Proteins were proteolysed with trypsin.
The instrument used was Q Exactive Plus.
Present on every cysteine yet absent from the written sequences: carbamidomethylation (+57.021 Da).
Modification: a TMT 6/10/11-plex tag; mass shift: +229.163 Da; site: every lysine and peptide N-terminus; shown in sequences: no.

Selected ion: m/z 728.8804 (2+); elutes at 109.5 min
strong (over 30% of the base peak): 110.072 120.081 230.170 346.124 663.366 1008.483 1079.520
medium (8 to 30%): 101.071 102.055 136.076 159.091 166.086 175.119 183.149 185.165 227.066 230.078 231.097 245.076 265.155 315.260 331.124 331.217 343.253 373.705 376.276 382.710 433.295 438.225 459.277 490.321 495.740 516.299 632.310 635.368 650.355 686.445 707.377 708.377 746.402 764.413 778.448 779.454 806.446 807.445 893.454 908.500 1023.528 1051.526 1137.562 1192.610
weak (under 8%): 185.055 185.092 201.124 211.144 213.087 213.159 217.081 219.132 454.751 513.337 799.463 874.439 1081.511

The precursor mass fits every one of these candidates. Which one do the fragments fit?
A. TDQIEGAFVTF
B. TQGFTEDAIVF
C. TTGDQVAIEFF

Chosen: B (TQGFTEDAIVF).

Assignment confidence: 99%
Fragment annotation:
y1	166.086
y2	265.155
b1	331.217
b2	459.277
b3	516.299
b4	663.366
b5	764.413
b6	893.454
b7	1008.483
b8	1079.520
b9	1192.610
b5-H2O	746.402
a4	635.368
a8	1051.526
internal-TED	346.124
imm. Q	101.071
imm. E	102.055
imm. F	120.081
whole tag	230.170